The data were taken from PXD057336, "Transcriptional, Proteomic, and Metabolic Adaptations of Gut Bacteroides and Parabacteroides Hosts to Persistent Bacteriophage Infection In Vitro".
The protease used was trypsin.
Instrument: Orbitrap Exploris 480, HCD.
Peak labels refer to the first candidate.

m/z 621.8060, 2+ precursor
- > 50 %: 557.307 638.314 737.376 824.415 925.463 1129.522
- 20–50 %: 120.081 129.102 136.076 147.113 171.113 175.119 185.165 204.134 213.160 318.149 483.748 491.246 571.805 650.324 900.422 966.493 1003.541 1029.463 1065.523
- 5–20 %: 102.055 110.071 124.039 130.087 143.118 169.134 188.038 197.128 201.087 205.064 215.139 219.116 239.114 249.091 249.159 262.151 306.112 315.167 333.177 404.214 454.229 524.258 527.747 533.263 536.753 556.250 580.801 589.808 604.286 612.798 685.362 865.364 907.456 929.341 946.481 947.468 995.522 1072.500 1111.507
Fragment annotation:
m/z 102.055: Imm-E
m/z 120.081: Imm-F
m/z 129.102: y1-H2O
m/z 130.087: y1-NH3
m/z 143.118: a2
m/z 147.113: y1
m/z 171.113: b2
m/z 201.087: int AE
m/z 204.134: y2
m/z 205.064: int GM(+15.99)
m/z 249.091: int M(+15.99)T
m/z 306.112: int GM(+15.99)T
m/z 315.167: y3-H2O
m/z 318.149: b3
m/z 333.177: y3
m/z 404.214: y4
m/z 454.229: y9-H2O++
m/z 491.246: y5
m/z 527.747: y10-H2O++
m/z 536.753: y10++
m/z 589.808: p-CH4SO++
m/z 612.798: p-H2O++
m/z 638.314: y6
m/z 737.376: y7
m/z 824.415: y8
m/z 907.456: y9-H2O
m/z 925.463: y9
m/z 1065.523: y11-CH4SO
m/z 1072.500: y10
m/z 1111.507: y11-H2O
m/z 1129.522: y11
Suggested sequence: IGM(+15.99)TSVFSAEGK
Conf.: almost certain
Modifications: oxidation on M3 | Elemental formula: C53H87N13O19S | Calculated mass: 1241.5962 Da | Backbone bonds with an ion: 11 of 11 | Observed mass: 1241.597 Da | Order not shown by the fragments: none